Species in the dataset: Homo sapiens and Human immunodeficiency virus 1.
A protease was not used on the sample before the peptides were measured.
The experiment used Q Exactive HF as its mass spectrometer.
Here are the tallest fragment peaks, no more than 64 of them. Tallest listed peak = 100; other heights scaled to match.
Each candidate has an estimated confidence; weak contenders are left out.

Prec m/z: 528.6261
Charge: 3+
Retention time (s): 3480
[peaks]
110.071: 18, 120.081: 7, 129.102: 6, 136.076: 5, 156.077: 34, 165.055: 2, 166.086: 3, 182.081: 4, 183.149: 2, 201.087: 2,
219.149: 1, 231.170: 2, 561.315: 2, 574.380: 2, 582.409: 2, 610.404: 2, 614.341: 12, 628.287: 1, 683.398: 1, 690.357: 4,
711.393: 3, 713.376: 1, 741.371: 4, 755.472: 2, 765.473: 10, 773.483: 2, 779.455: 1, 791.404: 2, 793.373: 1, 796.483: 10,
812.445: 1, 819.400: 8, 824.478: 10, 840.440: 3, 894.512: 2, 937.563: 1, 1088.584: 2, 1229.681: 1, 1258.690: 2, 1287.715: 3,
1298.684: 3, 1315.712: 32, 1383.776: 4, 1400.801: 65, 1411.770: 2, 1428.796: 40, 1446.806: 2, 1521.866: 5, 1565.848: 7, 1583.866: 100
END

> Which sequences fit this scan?
RGFSLEELRVAGIH (very high)

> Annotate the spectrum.
p 1583.87, a13 1400.80, b13 1428.80, y1 156.08, b12 1315.71, immonium H 110.07, y7 765.47, b7 819.40, immonium F 120.08, b6 690.36, b12-17 1298.68, a12 1287.72, b9 1088.58, a7 791.40, y8 894.51, b11 1258.69, b13-17 1411.77, b5 561.32